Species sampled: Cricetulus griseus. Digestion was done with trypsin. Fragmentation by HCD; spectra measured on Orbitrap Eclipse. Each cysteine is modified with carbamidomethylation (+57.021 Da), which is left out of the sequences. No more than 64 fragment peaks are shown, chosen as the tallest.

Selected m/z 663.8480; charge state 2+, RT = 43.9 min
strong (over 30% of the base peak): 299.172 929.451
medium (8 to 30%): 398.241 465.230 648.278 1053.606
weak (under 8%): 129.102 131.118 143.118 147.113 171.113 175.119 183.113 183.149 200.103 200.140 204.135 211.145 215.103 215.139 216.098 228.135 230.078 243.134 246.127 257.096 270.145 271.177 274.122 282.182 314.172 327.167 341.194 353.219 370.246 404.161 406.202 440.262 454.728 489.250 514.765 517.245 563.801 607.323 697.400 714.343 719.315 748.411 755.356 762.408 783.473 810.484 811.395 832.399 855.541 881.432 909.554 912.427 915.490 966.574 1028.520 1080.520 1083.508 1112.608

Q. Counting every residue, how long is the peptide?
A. Residues: 12.

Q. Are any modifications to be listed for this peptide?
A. Negative.

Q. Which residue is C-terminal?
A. R, arginine.

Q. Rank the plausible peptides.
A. VAQVPLAPECSR
Est. probability: 99%

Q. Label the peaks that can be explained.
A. y1 175.119 | y5 648.278 | y6 719.315 | y7 832.399 | y8 929.451 | y8²⁺ 465.230 | y9 1028.520 | y9²⁺ 514.765 | b2 171.113 | b3 299.172 | b4 398.241 | y8-NH3 912.427 | a2 143.118 | a3 271.177 | a4 370.246 | internal PL-CO 183.149 | internal AQ 200.103 | internal QV-CO 200.140 | internal PL 211.145 | internal QV 228.135 | internal PLA 282.182
Probable second peptide in the scan: LCSGVLGTVVHGK (2+), giving y1 147.113 | y2 204.135 | b2 274.122 | y3 341.194 | y4 440.262 | b5 517.245 | y7 697.400 | y8 810.484 | y9 909.554 | y10 966.574 | y11 1053.606